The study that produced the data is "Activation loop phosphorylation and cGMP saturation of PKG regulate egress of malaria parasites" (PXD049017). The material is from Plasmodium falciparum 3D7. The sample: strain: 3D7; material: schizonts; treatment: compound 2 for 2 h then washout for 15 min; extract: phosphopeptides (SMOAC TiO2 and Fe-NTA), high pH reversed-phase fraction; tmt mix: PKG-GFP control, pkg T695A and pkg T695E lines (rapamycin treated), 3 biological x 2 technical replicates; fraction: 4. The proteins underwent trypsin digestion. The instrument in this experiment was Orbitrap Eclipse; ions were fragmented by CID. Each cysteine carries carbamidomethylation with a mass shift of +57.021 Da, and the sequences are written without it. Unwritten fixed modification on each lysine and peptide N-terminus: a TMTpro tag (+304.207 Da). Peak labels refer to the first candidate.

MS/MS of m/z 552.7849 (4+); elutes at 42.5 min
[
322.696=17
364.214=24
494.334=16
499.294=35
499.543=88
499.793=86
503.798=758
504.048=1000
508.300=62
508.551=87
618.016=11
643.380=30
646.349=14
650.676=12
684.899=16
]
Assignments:
y5^2: 322.696
b3^2 +KLH: 494.334
y6-98^2: 364.214
b6-98^2: 643.380
ID: KLHS[+79.9663]NDT[+79.9663]EALRR (strong, 90%)
Modifications: phosphorylation on S4 and phosphorylation on T7
Precursor mass error: -0.2 ppm
Explained intensity: 4%
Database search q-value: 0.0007
Organism: Plasmodium falciparum
Neutral mass: 2207.110 Da